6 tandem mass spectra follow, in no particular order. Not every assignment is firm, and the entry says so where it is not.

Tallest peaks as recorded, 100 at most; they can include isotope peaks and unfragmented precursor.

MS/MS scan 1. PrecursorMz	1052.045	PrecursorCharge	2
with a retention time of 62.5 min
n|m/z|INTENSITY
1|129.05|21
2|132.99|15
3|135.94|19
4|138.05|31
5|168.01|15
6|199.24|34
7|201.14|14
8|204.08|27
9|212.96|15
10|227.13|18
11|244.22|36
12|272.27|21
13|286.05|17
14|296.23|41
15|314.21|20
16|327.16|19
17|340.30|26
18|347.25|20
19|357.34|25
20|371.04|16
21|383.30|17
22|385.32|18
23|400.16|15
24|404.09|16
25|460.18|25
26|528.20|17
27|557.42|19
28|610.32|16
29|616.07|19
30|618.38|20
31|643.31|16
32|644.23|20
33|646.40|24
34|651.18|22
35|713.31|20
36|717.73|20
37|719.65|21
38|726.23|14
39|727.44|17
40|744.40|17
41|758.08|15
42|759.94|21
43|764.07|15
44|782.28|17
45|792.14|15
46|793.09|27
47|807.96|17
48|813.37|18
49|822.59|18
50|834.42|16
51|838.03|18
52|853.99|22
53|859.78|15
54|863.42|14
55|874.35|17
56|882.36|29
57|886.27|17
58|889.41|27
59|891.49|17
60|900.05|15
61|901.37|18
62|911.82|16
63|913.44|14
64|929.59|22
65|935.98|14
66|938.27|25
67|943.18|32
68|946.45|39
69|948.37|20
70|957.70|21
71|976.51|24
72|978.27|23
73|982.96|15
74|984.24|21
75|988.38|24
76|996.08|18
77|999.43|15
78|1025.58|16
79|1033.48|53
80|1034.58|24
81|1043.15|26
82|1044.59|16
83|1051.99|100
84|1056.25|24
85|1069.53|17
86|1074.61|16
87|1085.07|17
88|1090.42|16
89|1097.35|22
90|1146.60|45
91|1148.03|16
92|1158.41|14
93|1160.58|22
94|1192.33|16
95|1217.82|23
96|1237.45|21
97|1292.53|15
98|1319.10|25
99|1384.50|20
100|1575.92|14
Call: LISLTDENALSGNEE[+57.0215]LTVK
Confidence: leaning, 70%
Alternative assignments: LISLTDENALSGNE[+57.0215]ELTVK [doubtful, 5%]; something else [doubtful, 25%]
The doubt is over which residue is modified.
Identified fragments (top candidate): 347.25 y(3), 460.18 y(4), 646.40 y(5), 889.41 y(7), 946.45 y(8), 1033.48 y(9), 1146.60 y(10), 227.13 b(2), 314.21 b(3), 528.20 b(5), 643.31 b(6), 129.05 y(1)-H2O, 199.24 a(2), 1043.15 precursor-H2O 2+, 1034.58 y(9) iso1

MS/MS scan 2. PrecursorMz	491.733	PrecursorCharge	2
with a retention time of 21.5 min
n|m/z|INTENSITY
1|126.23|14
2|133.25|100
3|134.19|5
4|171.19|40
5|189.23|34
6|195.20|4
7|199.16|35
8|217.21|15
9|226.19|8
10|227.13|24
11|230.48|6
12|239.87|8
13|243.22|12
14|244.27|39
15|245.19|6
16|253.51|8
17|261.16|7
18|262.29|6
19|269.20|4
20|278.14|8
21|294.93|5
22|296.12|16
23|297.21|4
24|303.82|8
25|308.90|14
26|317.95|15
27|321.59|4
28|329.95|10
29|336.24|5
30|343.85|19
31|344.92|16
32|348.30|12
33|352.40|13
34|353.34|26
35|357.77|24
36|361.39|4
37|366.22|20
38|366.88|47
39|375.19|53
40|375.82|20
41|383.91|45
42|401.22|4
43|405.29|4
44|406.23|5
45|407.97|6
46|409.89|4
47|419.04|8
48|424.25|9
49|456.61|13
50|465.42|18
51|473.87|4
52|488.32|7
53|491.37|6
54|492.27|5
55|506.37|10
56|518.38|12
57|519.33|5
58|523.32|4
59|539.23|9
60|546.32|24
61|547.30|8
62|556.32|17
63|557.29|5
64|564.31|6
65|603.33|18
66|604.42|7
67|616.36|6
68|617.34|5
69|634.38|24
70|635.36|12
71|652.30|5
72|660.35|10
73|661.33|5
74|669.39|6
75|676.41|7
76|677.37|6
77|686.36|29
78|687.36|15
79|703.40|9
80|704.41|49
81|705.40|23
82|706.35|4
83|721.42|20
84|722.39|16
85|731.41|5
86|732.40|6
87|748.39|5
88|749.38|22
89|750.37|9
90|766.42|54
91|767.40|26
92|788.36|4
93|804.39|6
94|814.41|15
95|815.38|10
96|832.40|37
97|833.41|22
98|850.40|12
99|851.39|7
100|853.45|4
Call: ESPLHGTQN
Confidence: confident, 99%
Alternative assignments: n/a
Identified fragments: 133.25 y(1), 261.16 y(2), 556.32 y(5), 669.39 y(6), 766.42 y(7), 383.91 y(7) 2+, 853.45 y(8), 217.21 b(2), 564.31 b(5), 850.40 b(8), 401.22 y(4)-H2O, 539.23 y(5)-NH3, 652.30 y(6)-NH3, 748.39 y(7)-H2O, 749.38 y(7)-NH3, 199.16 b(2)-H2O, 296.12 b(3)-H2O, 546.32 b(5)-H2O, 603.33 b(6)-H2O, 704.41 b(7)-H2O, 832.40 b(8)-H2O, 189.23 a(2), 547.30 b(5)-H2O iso1, 557.29 y(5) iso1, 604.42 b(6)-H2O iso1, 705.40 b(7)-H2O iso1, 750.37 y(7)-NH3 iso1, 767.40 y(7) iso1, 851.39 b(8) iso1

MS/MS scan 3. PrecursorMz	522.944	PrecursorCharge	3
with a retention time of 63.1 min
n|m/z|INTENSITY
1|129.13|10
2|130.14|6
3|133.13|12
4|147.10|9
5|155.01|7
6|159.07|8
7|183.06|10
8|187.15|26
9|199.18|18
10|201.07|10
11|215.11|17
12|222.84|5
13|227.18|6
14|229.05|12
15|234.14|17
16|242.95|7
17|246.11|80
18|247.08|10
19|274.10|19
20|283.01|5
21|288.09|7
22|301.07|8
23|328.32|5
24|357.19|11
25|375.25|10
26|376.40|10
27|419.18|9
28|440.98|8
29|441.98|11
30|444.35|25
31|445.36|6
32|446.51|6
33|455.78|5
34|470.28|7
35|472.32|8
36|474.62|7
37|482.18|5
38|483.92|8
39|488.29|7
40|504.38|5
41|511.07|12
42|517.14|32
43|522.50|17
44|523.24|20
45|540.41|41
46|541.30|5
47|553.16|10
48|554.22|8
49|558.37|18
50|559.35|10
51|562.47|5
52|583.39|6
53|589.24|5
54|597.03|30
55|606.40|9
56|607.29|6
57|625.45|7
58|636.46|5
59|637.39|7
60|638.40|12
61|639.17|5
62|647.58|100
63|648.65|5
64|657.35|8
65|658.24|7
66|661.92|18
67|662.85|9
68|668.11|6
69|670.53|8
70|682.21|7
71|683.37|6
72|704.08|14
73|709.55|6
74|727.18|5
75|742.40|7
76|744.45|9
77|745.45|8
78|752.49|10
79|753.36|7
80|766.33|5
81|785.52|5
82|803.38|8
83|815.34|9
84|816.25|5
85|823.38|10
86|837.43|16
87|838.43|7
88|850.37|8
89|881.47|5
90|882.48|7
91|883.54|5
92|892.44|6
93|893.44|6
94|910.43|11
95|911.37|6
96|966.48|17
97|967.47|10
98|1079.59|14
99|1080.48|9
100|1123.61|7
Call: C[+57.0215]LTIIEASVNPISK with a sodium ion in place of a proton (+21.982 Da); the site is not settled
Confidence: fairly confident, 90%
Alternative assignments: n/a
Identified fragments: 147.10 y(1), 234.14 y(2), 444.35 y(4), 558.37 y(5), 657.35 y(6), 744.45 y(7), 815.34 y(8), 966.48 y(9), 483.92 y(9) 2+, 1079.59 y(10), 540.41 y(10) 2+, 597.03 y(11) 2+, 647.58 y(12) 2+, 704.08 y(13) 2+, 274.10 b(2), 375.25 b(3), 488.29 b(4), 752.49 b(6), 823.38 b(7), 910.43 b(8), 455.78 b(8) 2+, 1123.61 b(10), 562.47 b(10) 2+, 129.13 y(1)-H2O, 357.19 b(3)-H2O, 470.28 b(4)-H2O, 583.39 b(5)-H2O, 892.44 b(8)-H2O, 133.13 a(1), 246.11 a(2), 517.14 precursor-H2O 3+, 445.36 y(4) iso1, 816.25 y(8) iso1, 911.37 b(8) iso1, 967.47 y(9) iso1, 1080.48 y(10) iso1

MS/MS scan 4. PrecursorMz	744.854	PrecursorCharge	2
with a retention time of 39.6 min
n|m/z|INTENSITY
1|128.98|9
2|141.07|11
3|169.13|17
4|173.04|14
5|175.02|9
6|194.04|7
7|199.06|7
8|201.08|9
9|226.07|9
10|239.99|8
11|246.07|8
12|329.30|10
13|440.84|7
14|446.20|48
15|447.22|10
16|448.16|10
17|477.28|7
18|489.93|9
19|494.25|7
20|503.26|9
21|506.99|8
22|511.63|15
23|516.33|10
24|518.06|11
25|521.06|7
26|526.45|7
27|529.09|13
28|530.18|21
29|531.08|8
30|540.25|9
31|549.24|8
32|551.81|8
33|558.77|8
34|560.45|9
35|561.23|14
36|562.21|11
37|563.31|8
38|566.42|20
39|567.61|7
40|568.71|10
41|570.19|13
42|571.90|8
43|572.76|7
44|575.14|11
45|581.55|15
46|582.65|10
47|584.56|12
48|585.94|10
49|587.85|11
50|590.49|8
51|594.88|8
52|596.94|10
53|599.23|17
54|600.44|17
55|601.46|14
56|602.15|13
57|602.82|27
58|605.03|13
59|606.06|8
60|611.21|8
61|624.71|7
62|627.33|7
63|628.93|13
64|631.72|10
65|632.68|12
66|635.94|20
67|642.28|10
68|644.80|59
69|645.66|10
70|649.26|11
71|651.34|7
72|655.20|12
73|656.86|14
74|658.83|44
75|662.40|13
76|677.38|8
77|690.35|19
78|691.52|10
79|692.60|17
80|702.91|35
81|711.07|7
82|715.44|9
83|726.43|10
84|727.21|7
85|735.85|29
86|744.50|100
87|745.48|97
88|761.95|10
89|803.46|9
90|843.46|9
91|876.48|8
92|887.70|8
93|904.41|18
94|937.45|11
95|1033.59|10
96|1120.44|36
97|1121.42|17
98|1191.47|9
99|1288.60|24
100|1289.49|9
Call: VTPASETLEDPC[+71.0371]R
Confidence: leaning, 70%
Alternative assignments: something else [doubtful, 30%]
Identified fragments: 175.02 y(1), 446.20 y(3), 561.23 y(4), 690.35 y(5), 803.46 y(6), 904.41 y(7), 1033.59 y(8), 1120.44 y(9), 1191.47 y(10), 1288.60 y(11), 644.80 y(11) 2+, 201.08 b(2), 635.94 y(11)-H2O 2+, 173.04 a(2), 735.85 precursor-H2O 2+, 447.22 y(3) iso1, 691.52 y(5) iso1, 1121.42 y(9) iso1, 1289.49 y(11) iso1

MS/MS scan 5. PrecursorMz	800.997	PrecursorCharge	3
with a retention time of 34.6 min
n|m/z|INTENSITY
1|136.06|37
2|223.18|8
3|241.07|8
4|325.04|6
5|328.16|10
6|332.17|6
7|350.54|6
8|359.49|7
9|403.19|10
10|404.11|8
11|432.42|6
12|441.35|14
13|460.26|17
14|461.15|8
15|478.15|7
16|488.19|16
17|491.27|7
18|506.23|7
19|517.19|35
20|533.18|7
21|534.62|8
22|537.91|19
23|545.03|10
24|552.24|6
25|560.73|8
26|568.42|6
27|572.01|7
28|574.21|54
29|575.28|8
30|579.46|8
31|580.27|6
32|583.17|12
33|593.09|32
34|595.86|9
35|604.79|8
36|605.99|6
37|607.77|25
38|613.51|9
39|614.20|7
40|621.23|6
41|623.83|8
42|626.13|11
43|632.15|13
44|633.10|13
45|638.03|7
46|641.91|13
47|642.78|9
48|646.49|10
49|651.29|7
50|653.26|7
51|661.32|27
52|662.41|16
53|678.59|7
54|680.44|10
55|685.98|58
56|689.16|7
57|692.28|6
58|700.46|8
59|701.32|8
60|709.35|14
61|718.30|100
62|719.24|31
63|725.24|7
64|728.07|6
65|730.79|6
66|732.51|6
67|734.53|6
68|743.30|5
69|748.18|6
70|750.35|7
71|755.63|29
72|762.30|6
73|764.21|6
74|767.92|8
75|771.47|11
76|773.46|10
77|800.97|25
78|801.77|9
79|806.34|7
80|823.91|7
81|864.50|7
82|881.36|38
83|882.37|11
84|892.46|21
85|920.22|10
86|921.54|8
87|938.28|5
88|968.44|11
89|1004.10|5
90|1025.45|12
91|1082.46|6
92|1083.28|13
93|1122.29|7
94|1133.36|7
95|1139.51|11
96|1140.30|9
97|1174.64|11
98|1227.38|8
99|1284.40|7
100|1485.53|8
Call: unassigned

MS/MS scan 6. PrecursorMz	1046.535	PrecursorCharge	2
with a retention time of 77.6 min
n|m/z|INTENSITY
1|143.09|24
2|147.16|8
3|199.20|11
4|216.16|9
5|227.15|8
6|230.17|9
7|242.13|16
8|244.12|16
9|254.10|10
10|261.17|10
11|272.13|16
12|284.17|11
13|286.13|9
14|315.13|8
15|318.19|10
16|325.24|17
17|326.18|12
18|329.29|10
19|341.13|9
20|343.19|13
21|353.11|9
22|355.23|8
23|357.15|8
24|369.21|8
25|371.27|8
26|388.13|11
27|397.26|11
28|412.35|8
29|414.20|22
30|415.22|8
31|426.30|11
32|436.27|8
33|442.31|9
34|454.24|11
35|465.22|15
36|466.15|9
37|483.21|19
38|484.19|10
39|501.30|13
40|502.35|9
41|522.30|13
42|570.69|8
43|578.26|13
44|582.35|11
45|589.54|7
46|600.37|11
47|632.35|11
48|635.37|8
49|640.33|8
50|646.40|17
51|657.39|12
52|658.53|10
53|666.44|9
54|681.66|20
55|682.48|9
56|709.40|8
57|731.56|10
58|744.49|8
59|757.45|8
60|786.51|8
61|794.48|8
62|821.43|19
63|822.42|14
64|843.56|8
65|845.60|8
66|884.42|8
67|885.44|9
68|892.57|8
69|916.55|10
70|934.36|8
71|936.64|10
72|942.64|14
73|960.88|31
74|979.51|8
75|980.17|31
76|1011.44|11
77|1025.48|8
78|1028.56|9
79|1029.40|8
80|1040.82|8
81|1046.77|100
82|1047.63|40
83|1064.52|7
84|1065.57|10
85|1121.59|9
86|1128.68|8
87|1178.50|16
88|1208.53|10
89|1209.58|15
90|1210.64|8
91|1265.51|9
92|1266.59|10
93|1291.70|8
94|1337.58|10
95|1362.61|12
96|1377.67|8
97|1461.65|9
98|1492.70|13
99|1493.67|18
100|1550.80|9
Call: [+57.0215]-LTAASVGVQGSGWGWLGFNK
Confidence: leaning, 70%
Alternative assignments: something else [doubtful, 30%]
Identified fragments: 147.16 y(1), 261.17 y(2), 465.22 y(4), 578.26 y(5), 821.43 y(7), 1064.52 y(9), 1208.53 y(11), 1492.70 y(14), 272.13 b(2), 343.19 b(3), 414.20 b(4), 501.30 b(5), 600.37 b(6), 657.39 b(7), 884.42 b(9), 1028.56 b(11), 254.10 b(2)-H2O, 483.21 b(5)-H2O, 582.35 b(6)-H2O, 640.33 b(7)-NH3, 143.09 a(1), 244.12 a(2), 315.13 a(3), 415.22 b(4) iso1, 1029.40 b(11) iso1

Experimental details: The biological material was derived from Homo sapiens. Sample details: strain: HEK293T; material: cells; treatment: biotin; extract: streptavidin pull-down of biotinylated proteins. Peptides were generated by digestion with trypsin. MS/MS on Orbitrap Fusion, fragmentation by HCD. Fragment tolerance: 0.5 m/z.